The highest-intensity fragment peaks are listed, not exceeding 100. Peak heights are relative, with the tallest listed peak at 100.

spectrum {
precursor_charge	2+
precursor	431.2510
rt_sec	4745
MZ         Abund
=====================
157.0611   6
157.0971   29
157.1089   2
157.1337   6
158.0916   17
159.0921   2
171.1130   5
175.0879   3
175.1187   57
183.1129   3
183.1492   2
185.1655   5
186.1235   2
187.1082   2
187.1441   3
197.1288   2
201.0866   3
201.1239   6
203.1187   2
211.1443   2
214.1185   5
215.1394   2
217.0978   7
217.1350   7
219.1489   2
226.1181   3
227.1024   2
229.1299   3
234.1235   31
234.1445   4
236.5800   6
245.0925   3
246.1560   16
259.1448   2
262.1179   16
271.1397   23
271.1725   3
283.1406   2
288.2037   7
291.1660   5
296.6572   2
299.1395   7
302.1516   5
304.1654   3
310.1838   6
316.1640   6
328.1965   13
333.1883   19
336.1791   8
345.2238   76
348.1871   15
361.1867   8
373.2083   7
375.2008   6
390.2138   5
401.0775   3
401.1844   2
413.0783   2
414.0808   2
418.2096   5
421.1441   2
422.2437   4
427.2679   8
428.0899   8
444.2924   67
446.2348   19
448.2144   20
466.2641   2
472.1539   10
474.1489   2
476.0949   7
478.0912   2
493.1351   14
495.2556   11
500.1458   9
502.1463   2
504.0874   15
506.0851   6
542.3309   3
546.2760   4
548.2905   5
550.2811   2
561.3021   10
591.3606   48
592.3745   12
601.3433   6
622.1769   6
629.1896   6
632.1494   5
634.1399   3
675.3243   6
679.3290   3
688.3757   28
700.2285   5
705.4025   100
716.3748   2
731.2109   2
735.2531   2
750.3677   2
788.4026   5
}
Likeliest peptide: GVNFVGLR (confidence 99%)
Monoisotopic mass: 860.4868 Da
Matched intensity: 57%
Backbone bonds with an ion: 6 of 7
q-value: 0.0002
Protein match: Imidazole glycerol phosphate synthase subunit HisF (hisF, Q5LU99)
Protein positions: 20-27
Neutral mass: 860.487 Da
Identified fragments: y1 = 175.1187, y2 = 288.2037, y3 = 345.2238, y4 = 444.2924, y5 = 591.3606, y6 = 705.4025, b2 = 157.0971, b3 = 271.1397, b4 = 418.2096, y1-H2O = 157.1089, y1-NH3 = 158.0916, y2-NH3 = 271.1725, y3-NH3 = 328.1965, y4-NH3 = 427.2679, y6-NH3 = 688.3757, b4-NH3 = 401.1844, a4 = 390.2138, prec-H2O^2 = 422.2437, GL internal = 171.1130, VN-CO internal = 186.1235, VN internal = 214.1185, NF-CO internal = 234.1235, NF internal = 262.1179, FVG internal = 304.1654, VNF internal = 361.1867

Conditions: Organisms in this study: Alteromonas macleodii and Ruegeria pomeroyi DSS-3. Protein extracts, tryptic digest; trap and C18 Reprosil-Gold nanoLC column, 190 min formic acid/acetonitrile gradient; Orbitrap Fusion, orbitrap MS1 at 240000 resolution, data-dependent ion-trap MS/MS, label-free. Recorded for this sample: strain: DSS-3; material: cells; medium: acetate. Peptides were generated by digestion with trypsin. Analysis was carried out on Orbitrap Fusion.